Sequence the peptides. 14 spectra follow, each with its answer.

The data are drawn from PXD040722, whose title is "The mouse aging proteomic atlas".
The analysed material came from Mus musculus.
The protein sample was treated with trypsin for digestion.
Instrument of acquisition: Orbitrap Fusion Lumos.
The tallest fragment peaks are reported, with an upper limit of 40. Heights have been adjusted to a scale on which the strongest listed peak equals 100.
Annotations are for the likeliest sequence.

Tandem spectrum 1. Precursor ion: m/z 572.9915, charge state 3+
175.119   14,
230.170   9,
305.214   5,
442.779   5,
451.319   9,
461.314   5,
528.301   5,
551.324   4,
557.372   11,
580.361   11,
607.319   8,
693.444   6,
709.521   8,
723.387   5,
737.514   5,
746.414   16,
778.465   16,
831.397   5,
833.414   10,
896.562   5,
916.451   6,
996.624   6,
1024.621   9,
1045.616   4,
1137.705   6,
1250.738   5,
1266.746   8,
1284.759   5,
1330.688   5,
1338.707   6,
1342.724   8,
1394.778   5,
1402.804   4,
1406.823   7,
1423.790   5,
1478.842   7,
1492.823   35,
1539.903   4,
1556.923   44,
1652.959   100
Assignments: 175.12 is y1, 305.21 is tag ion, 442.78 is b2++, 607.32 is y5, 709.52 is a1, 737.51 is b1, 833.41 is y7, 916.45 is y8-CH4SO, 1250.74 is b6-CH4SO, 1478.84 is b8-CH4SO
Top candidate: [+304.2071]-K[+304.2071]M[+15.9949]PEFGVER [90%]
Mass error: +0.1 ppm | Share of listed intensity explained: 17% | From protein: Evolutionarily conserved signaling intermediate in Toll pathway, mitochondrial (Ecsit, Q9QZH6) | Protein positions: 116-124 | Neutral mass: 1715.953 Da

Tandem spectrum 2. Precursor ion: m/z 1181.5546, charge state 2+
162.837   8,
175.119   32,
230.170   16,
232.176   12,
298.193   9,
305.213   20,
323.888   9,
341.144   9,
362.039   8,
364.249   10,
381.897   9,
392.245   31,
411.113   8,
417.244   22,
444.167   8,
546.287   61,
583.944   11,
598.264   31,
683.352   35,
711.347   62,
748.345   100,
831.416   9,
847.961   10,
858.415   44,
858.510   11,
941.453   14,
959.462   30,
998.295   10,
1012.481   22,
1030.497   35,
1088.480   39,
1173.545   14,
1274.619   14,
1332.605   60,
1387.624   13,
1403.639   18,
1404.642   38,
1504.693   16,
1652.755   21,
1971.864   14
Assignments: 175.12 is y1, 305.21 is tag ion, 341.14 is internal PQD, 364.25 is a1, 392.25 is b1, 417.24 is y3, 546.29 is y4, 598.26 is b3, 683.35 is a4, 711.35 is b4, 748.35 is y6, 858.42 is b5, 941.45 is b6-H2O, 959.46 is b6, 1012.48 is b7-H2O, 1030.50 is b7, 1088.48 is y9, 1274.62 is b9, 1332.61 is y11, 1403.64 is y12, 1504.69 is y13
Top candidate: [+304.2071]-SC[+45.9877]GLFTAPFPQDSDELER [90%]
From protein: E3 ubiquitin-protein ligase HECTD1 (Hectd1, Q69ZR2) | Protein positions: 2228-2245 | Neutral mass: 2361.095 Da

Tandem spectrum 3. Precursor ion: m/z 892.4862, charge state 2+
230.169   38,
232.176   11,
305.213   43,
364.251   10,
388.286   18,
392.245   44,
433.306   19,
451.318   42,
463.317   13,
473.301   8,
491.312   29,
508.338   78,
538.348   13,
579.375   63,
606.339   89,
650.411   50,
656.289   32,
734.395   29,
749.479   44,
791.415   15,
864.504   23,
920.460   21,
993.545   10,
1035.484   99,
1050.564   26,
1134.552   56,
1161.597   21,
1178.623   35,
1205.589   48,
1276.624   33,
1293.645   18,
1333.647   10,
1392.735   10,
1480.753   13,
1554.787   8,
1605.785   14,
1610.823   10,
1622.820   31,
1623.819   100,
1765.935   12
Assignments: 305.21 is tag ion, 364.25 is a1, 392.25 is b1, 433.31 is y1-H2O, 451.32 is y1, 463.32 is a2, 473.30 is b2-H2O, 491.31 is b2, 508.34 is y2, 579.38 is y3, 606.34 is b3, 650.41 is y4, 734.40 is b4, 749.48 is y5, 791.42 is b5, 864.50 is y6, 920.46 is b6, 993.55 is y7, 1035.48 is b7, 1050.56 is y8, 1134.55 is b8, 1161.60 is y9-NH3, 1178.62 is y9, 1205.59 is b9, 1276.62 is b10, 1293.65 is y10, 1333.65 is b11
Top candidate: [+304.2071]-SVDQGEDVAAGK[+304.2071] [99%]
Mass error: -1.7 ppm | Share of listed intensity explained: 76% | From protein: PDZ domain-containing protein 8 (Pdzd8, B9EJ80) | Protein positions: 631-642 | Neutral mass: 1782.958 Da

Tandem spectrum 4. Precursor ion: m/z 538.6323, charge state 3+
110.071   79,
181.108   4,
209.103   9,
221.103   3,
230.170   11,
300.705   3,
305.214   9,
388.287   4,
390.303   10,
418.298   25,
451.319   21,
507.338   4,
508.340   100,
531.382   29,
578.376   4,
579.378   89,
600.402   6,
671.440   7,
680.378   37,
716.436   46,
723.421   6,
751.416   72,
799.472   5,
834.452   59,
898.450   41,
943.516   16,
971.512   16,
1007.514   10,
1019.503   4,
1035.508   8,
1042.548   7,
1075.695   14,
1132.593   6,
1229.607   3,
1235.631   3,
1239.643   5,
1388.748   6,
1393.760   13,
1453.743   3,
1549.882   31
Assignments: 110.07 is immonium H, 181.11 is internal HA-CO, 209.10 is internal HA, 305.21 is tag ion, 390.30 is a1, 418.30 is b1, 451.32 is y1, 508.34 is y2, 531.38 is b2, 579.38 is y3, 680.38 is b3, 716.44 is y4, 723.42 is a4, 751.42 is b4, 799.47 is y5-CH4SO, 834.45 is b5-CH4SO, 898.45 is b5, 971.51 is b6-CH4SO, 1007.51 is a6, 1019.50 is y7-CH4SO, 1035.51 is b6, 1042.55 is b7-CH4SO, 1132.59 is y8-CH4SO
Top candidate: [+304.2071]-ILC[+45.9877]AM[+15.9949]HAGK[+304.2071] [90%]
From protein: Nebulin (Neb, A0A571BF58) | Protein positions: 4027-4035 | Neutral mass: 1612.875 Da

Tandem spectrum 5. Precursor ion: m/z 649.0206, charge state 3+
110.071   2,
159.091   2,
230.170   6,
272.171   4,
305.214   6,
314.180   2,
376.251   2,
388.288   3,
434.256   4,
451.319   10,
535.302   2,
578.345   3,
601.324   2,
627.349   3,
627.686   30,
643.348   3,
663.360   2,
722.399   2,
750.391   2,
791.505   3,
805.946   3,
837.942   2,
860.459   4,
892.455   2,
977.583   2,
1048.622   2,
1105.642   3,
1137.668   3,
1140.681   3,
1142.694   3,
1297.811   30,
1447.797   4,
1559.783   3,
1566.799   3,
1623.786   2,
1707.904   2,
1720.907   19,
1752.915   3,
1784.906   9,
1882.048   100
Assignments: 159.09 is immonium W, 272.17 is y2, 305.21 is tag ion, 434.26 is b1, 535.30 is b2, 627.69 is p-CH4SO+++, 643.35 is p-NH3+++, 663.36 is b3, 722.40 is a4, 750.39 is b4, 791.51 is y4, 977.58 is y5, 1048.62 is y6, 1447.80 is y10-CH4SO, 1752.92 is b10-H2O
Top candidate: [+304.2071]-ETQSM[+15.9949]AWSK[+304.2071]PR [90%]
Mass error: +0.8 ppm | Share of listed intensity explained: 24% | From protein: Mitochondrial import inner membrane translocase subunit Tim23 (Timm23, Q9WTQ8) | Protein positions: 102-112 | Neutral mass: 1944.040 Da

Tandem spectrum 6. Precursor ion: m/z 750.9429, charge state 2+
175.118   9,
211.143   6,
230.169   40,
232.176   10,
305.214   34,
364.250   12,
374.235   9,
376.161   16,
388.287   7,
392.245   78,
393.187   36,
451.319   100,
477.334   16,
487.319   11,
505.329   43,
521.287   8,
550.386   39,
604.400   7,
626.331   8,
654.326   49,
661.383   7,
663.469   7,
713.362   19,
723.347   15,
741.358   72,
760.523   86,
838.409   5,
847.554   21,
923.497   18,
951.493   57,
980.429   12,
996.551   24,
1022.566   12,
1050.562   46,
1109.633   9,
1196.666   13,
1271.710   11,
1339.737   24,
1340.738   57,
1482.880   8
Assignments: 211.14 is internal PL, 305.21 is tag ion, 364.25 is a1, 392.25 is b1, 451.32 is y1, 477.33 is a2, 487.32 is b2-H2O, 505.33 is b2, 550.39 is y2, 626.33 is a3, 654.33 is b3, 663.47 is y3, 713.36 is a4, 723.35 is b4-H2O, 741.36 is b4, 760.52 is y4, 838.41 is b5, 847.55 is y5, 923.50 is a6, 951.49 is b6, 996.55 is y6, 1022.57 is a7, 1050.56 is b7, 1109.63 is y7
Top candidate: [+304.2071]-SIC[+45.9877]SPLVK[+304.2071] [90%]
From protein: Myoferlin (Myof, Q69ZN7) | Protein positions: 1217-1224 | Neutral mass: 1499.871 Da

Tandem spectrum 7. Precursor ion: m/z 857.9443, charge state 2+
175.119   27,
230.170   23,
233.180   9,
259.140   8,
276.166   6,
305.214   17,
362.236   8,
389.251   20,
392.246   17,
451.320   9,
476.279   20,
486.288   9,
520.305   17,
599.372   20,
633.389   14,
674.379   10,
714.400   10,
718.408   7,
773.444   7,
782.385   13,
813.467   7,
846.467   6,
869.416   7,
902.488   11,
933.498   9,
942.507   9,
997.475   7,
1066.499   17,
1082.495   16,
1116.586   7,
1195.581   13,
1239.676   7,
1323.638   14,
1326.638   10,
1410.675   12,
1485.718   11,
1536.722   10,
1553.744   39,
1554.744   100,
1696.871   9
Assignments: 175.12 is y1, 259.14 is y2-NH3, 276.17 is y2, 305.21 is tag ion, 389.25 is y3, 392.25 is b1, 520.31 is b2, 633.39 is b3, 718.41 is y6, 782.39 is b4, 846.47 is y7, 869.42 is b5, 933.50 is y8, 997.48 is b6, 1066.50 is b7-H2O, 1082.50 is y9, 1195.58 is y10, 1323.64 is y11, 1326.64 is b9
Top candidate: [+304.2071]-SQLC[+45.9877]SQSLEITR [90%]
From protein: General vesicular transport factor p115 (Uso1, Q9Z1Z0) | Protein positions: 799-810 | Neutral mass: 1713.874 Da

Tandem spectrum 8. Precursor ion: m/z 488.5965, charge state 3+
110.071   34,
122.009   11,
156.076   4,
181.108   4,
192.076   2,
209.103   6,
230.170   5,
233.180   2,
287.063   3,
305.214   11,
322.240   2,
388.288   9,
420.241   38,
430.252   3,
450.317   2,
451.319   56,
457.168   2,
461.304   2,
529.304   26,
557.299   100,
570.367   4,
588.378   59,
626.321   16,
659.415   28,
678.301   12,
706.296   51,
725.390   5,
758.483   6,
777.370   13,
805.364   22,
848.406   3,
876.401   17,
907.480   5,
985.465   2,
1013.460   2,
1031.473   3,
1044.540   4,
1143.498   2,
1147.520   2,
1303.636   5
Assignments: 110.07 is immonium H, 181.11 is internal AH-CO, 209.10 is internal AH, 287.06 is internal HC[+45.9877], 305.21 is tag ion, 420.24 is b1, 451.32 is y1, 457.17 is internal HC[+45.9877]VA, 529.30 is a2, 557.30 is b2, 570.37 is y2-H2O, 588.38 is y2, 659.42 is y3, 678.30 is a3, 706.30 is b3, 758.48 is y4, 777.37 is a4, 805.36 is b4, 848.41 is a5, 876.40 is b5, 907.48 is y5, 985.47 is a6, 1013.46 is b6, 1044.54 is y6
Top candidate: [+304.2071]-DHC[+45.9877]VAHK[+304.2071] [90%]
From protein: Cytochrome b-c1 complex subunit 6, mitochondrial (Uqcrh, P99028) | Protein positions: 77-83 | Neutral mass: 1462.768 Da

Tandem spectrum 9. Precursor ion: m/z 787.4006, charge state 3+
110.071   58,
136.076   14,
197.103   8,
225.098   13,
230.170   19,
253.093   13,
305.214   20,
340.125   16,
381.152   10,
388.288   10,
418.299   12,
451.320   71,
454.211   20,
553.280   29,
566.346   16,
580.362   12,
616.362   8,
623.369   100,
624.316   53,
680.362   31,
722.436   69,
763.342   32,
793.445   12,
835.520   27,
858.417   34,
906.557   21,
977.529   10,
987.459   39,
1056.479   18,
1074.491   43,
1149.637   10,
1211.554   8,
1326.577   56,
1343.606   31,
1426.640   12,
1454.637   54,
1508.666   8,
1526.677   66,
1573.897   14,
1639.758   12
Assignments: 110.07 is immonium H, 136.08 is immonium Y, 197.10 is internal SH-CO, 225.10 is internal SH, 253.09 is internal HD, 305.21 is tag ion, 340.13 is internal SHD, 381.15 is internal HDQ, 451.32 is y1, 454.21 is b1, 553.28 is b2, 566.35 is y2, 623.37 is y3, 624.32 is b3, 722.44 is y4, 763.34 is b11++, 835.52 is y5, 858.42 is b5, 906.56 is y6, 987.46 is b6, 1056.48 is b7-H2O, 1074.49 is b7, 1149.64 is y8, 1211.55 is b8, 1326.58 is b9, 1426.64 is a10, 1454.64 is b10
Top candidate: [+304.2071]-C[+45.9877]VAYAESHDQALVGDK[+304.2071] [90%]
Neutral mass: 2359.180 Da

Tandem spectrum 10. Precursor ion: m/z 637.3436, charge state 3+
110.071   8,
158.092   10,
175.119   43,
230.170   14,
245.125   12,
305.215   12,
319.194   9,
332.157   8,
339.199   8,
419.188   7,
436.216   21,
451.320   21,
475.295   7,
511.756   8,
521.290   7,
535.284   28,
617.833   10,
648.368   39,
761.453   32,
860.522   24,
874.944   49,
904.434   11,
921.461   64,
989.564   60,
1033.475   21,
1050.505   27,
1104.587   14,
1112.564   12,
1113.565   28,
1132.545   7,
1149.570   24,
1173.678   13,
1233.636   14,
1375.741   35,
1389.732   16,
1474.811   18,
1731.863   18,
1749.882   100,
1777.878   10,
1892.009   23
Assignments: 158.09 is y1-NH3, 175.12 is y1, 245.13 is y2-NH3, 305.22 is tag ion, 332.16 is y3-NH3, 339.20 is b3++, 419.19 is y4-NH3, 436.22 is y4, 521.29 is b2, 535.28 is y5, 648.37 is y6, 761.45 is y7, 860.52 is y8, 904.43 is b5-NH3, 921.46 is b5, 989.56 is y9, 1033.48 is b6-NH3, 1050.51 is b6, 1104.59 is y10, 1132.55 is b7-NH3, 1149.57 is b7, 1233.64 is y11, 1375.74 is b9, 1389.73 is y12, 1474.81 is b10
Top candidate: [+304.2071]-SEREDEVLLVSSSR [99%]
Mass error: +0.7 ppm | Share of listed intensity explained: 63% | From protein: Diphosphoinositol polyphosphate phosphohydrolase 3-alpha (Nudt10, P0C027) | Protein positions: 27-40 | Neutral mass: 1909.009 Da

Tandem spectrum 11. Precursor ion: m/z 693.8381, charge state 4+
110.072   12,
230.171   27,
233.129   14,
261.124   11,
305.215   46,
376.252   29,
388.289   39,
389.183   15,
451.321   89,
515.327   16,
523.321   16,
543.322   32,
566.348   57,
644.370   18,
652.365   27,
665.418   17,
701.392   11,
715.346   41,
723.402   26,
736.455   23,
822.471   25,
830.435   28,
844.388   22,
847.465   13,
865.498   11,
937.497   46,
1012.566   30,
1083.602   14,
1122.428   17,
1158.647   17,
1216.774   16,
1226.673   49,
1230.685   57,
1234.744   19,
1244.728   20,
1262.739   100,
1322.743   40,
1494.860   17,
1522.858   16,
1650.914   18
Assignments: 110.07 is immonium H, 233.13 is internal PY-CO, 261.12 is internal PY, 305.22 is tag ion, 389.18 is internal PYQ, 451.32 is y1, 515.33 is a2, 543.32 is b2, 566.35 is y2, 644.37 is b3, 701.39 is b4, 715.35 is y3, 822.47 is internal EK[+304.2071]PY, 830.44 is b5, 844.39 is y4, 1122.43 is y6, 1234.74 is a6, 1244.73 is b6-H2O, 1262.74 is b6, 1494.86 is a8, 1522.86 is b8, 1650.91 is b9
Top candidate: [+304.2071]-THTGEK[+304.2071]PYQC[+45.9877]EEC[+45.9877]DK[+304.2071] [90%]
From protein: Zinc finger protein 22 (Znf22, Q9ERU3) | Protein positions: 160-174 | Neutral mass: 2771.323 Da

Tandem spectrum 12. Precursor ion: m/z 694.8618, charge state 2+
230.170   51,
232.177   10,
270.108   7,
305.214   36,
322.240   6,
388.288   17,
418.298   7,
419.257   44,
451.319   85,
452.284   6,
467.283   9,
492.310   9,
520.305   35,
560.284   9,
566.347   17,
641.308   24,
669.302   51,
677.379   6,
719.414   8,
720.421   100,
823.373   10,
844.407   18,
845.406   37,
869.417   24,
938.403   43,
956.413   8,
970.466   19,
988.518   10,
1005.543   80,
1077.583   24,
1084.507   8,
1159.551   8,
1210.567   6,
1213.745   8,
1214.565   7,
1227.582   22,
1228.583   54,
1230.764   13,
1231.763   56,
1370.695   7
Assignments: 270.11 is internal PGD, 305.21 is tag ion, 419.26 is b1, 451.32 is y1, 492.31 is a2, 520.31 is b2, 566.35 is y2, 641.31 is a3, 669.30 is b3, 720.42 is y4, 823.37 is b5, 869.42 is y5, 938.40 is b6, 970.47 is y6
Top candidate: [+304.2071]-NTC[+45.9877]PGDK[+304.2071] [90%]
From protein: Serine hydroxymethyltransferase, cytosolic (Shmt1, P50431) | Protein positions: 381-387 | Neutral mass: 1387.709 Da

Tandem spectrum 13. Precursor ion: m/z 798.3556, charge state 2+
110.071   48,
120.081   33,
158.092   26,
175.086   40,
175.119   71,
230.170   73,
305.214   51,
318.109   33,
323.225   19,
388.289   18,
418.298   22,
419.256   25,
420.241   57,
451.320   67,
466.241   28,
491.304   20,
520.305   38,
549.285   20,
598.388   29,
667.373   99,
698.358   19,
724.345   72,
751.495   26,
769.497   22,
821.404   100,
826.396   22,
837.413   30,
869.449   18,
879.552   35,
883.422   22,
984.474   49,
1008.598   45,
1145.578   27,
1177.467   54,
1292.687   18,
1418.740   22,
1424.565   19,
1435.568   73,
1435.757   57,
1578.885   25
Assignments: 120.08 is immonium F, 158.09 is y1-NH3, 175.12 is y1, 305.21 is tag ion, 420.24 is b1, 466.24 is y4
Top candidate: [+304.2071]-DC[+45.9877]MLGMEFSGR [90%]
From protein: Fatty acid synthase (Fasn, P19096) | Protein positions: 1589-1599 | Neutral mass: 1594.697 Da

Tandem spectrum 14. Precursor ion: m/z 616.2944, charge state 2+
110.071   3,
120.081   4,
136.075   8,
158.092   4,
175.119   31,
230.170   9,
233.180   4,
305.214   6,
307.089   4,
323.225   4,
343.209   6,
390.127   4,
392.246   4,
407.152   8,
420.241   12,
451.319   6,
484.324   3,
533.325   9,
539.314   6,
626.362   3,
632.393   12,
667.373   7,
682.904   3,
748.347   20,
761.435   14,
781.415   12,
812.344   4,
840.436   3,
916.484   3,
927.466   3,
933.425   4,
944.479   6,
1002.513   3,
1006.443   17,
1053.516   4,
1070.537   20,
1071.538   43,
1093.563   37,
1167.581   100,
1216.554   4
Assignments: 158.09 is y1-NH3, 175.12 is y1, 305.21 is tag ion, 307.09 is y2-NH3, 392.25 is a1, 407.15 is y3-CH4SO, 420.24 is b1, 533.33 is b2, 632.39 is b3, 748.35 is y6-CH4SO, 761.44 is b4, 812.34 is y6
Top candidate: [+304.2071]-DLVEM[+15.9949]C[+45.9877]R [90%]
From protein: Vacuolar protein sorting-associated protein 35 (Vps35, Q9EQH3) | Protein positions: 132-138 | Neutral mass: 1230.574 Da